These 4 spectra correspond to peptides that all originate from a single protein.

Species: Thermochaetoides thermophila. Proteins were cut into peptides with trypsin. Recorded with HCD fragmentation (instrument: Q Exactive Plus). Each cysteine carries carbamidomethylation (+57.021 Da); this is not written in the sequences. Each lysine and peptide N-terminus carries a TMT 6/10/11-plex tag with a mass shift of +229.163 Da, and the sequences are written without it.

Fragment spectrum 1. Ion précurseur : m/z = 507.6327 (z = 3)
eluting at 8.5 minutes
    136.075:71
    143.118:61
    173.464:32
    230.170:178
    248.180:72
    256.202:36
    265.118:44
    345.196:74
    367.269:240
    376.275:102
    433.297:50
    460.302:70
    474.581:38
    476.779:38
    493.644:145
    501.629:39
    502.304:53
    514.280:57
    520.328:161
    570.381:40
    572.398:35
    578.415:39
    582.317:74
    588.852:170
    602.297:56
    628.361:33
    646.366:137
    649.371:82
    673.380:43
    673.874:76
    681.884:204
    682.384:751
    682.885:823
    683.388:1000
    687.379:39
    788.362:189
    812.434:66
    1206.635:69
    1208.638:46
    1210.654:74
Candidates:
#1 DGAEADKK 98%
Labelled peaks:
    136.075:71 n/a
    143.118:61 n/a
    173.464:32 n/a
    230.170:178 whole tag
    248.180:72 n/a
    256.202:36 n/a
    265.118:44 n/a
    345.196:74 b(1)
    367.269:240 y(2) 2+
    376.275:102 y(1)
    433.297:50 n/a
    460.302:70 y(4) 2+
    474.581:38 n/a
    476.779:38 n/a
    493.644:145 n/a
    501.629:39 prec-H2O 3+
    502.304:53 n/a
    514.280:57 n/a
    520.328:161 n/a
    570.381:40 n/a
    572.398:35 n/a
    578.415:39 n/a
    582.317:74 n/a
    588.852:170 y(7) 2+
    602.297:56 b(4)
    628.361:33 n/a
    646.366:137 n/a
    649.371:82 n/a
    673.380:43 n/a
    673.874:76 n/a
    681.884:204 n/a
    682.384:751 n/a
    682.885:823 n/a
    683.388:1000 n/a
    687.379:39 n/a
    788.362:189 b(6)
    812.434:66 n/a
    1206.635:69 n/a
    1208.638:46 n/a
    1210.654:74 n/a

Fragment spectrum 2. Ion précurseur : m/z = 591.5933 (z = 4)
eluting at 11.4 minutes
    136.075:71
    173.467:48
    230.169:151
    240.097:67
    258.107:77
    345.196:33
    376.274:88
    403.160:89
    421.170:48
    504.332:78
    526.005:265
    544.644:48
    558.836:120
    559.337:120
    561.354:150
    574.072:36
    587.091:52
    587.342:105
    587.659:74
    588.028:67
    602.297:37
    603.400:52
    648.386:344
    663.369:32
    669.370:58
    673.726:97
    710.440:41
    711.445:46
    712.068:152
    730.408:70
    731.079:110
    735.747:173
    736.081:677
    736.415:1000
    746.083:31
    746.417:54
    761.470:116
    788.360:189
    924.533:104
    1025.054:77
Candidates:
#1 DGAEADKKEEVQK 99%
Labelled peaks:
    136.075:71 n/a
    173.467:48 n/a
    230.169:151 whole tag
    240.097:67 int GAE-H2O
    258.107:77 int GAE
    345.196:33 b(1)
    376.274:88 y(1)
    403.160:89 n/a
    421.170:48 n/a
    504.332:78 y(2)
    526.005:265 y(7) 3+
    544.644:48 b(9) 3+
    558.836:120 n/a
    559.337:120 n/a
    561.354:150 n/a
    574.072:36 n/a
    587.091:52 prec-H2O 4+
    587.342:105 prec-NH3 4+
    587.659:74 b(10) 3+
    588.028:67 y(9) 3+
    602.297:37 b(4)
    603.400:52 y(3)
    648.386:344 n/a
    663.369:32 b(12) 3+
    669.370:58 n/a
    673.726:97 y(12) 3+
    710.440:41 n/a
    711.445:46 n/a
    712.068:152 n/a
    730.408:70 n/a
    731.079:110 n/a
    735.747:173 n/a
    736.081:677 n/a
    736.415:1000 n/a
    746.083:31 n/a
    746.417:54 n/a
    761.470:116 n/a
    788.360:189 b(6)
    924.533:104 n/a
    1025.054:77 n/a

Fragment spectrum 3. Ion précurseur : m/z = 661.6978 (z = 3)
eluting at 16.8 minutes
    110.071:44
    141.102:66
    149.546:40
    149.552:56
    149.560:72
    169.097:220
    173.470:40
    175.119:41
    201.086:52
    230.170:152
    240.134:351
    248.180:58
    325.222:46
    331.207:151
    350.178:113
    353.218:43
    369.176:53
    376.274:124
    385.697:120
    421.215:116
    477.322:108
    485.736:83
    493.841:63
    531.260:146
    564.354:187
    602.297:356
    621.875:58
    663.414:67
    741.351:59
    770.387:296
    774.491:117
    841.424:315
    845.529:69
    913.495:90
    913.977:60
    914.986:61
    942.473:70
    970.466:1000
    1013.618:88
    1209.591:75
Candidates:
#1 ADDAPAAEPAALPSTK 99%
Labelled peaks:
    110.071:44 n/a
    141.102:66 int AP-CO
    149.546:40 n/a
    149.552:56 n/a
    149.560:72 n/a
    169.097:220 int AP
    173.470:40 n/a
    175.119:41 n/a
    201.086:52 int AE
    230.170:152 whole tag
    240.134:351 int APA
    248.180:58 n/a
    325.222:46 n/a
    331.207:151 y(4) 2+
    350.178:113 n/a
    353.218:43 int PAAL
    369.176:53 int PAAE
    376.274:124 y(1)
    385.697:120 n/a
    421.215:116 n/a
    477.322:108 y(2)
    485.736:83 n/a
    493.841:63 n/a
    531.260:146 b(3)
    564.354:187 y(3)
    602.297:356 b(4)
    621.875:58 n/a
    663.414:67 n/a
    741.351:59 n/a
    770.387:296 b(6)
    774.491:117 y(5)
    841.424:315 b(7)
    845.529:69 y(6)
    913.495:90 n/a
    913.977:60 n/a
    914.986:61 n/a
    942.473:70 a(8)
    970.466:1000 b(8)
    1013.618:88 y(8)
    1209.591:75 b(11)

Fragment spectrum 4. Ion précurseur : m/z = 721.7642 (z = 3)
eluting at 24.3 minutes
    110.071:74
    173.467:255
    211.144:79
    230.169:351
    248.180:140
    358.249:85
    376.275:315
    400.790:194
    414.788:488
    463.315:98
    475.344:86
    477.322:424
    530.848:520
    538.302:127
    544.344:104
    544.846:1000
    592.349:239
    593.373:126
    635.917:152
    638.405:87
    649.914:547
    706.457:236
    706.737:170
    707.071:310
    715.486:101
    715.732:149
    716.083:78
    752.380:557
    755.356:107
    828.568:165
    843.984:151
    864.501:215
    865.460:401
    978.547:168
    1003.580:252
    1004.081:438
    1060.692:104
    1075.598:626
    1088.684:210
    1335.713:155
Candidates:
#1 QKLPYPLLCDTK 99%
Labelled peaks:
    110.071:74 n/a
    173.467:255 n/a
    211.144:79 int LP
    230.169:351 whole tag
    248.180:140 n/a
    358.249:85 b(2) 2+
    376.275:315 y(1)
    400.790:194 n/a
    414.788:488 b(3) 2+
    463.315:98 b(4) 2+
    475.344:86 n/a
    477.322:424 y(2)
    530.848:520 n/a
    538.302:127 y(7) 2+
    544.344:104 n/a
    544.846:1000 b(5) 2+
    592.349:239 y(3)
    593.373:126 b(6) 2+
    635.917:152 n/a
    638.405:87 n/a
    649.914:547 b(7) 2+
    706.457:236 b(8) 2+
    706.737:170 n/a
    707.071:310 n/a
    715.486:101 b(2)
    715.732:149 n/a
    716.083:78 prec-NH3 3+
    752.380:557 y(4)
    755.356:107 n/a
    828.568:165 b(3)
    843.984:151 b(10) 2+
    864.501:215 n/a
    865.460:401 y(5)
    978.547:168 y(6)
    1003.580:252 n/a
    1004.081:438 n/a
    1060.692:104 a(5)
    1075.598:626 y(7)
    1088.684:210 b(5)
    1335.713:155 y(9)

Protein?
thioredoxin-dependent peroxiredoxin (CTHT_0063520, G0SEF1, Chaetomium thermophilum).

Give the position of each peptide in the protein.
ADDAPAAEPAALPSTK (11-26), DGAEADKK (36-43), DGAEADKKEEVQK (36-48), QKLPYPLLCDTK (154-165).

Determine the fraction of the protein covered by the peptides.
14% (41 of 287 residues).